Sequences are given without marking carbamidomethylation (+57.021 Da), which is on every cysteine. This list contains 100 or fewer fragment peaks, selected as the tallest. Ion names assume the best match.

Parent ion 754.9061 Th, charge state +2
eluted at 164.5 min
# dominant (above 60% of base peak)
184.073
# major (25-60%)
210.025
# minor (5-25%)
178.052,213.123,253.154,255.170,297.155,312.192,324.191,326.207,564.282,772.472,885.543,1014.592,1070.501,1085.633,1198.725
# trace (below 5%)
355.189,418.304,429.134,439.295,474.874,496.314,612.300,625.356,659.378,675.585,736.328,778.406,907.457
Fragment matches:
y5+: 564.282
y7+: 778.406
y8+: 907.457
b2+: 255.170
b3+: 326.207
b4+: 439.295
Call: [Formyl]-LLALYETISQAMK [highly likely, 85%]
Modified residues: formylation on the N-terminus; Molecular formula: C68H113N15O21S; Intensity explained: 16%; Bonds covered: 6 of 12; Stretches of unproven order: L1-L2, T7-I8, S9-K13

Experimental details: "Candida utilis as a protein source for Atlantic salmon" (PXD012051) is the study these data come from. Sample: Salmo salar. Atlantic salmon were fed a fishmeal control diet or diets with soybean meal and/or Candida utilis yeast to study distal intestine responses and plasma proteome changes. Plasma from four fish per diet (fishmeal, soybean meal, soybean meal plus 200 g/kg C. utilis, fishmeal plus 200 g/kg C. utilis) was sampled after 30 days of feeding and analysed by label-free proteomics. The proteins were cleaved with trypsin. MS used: Q Exactive.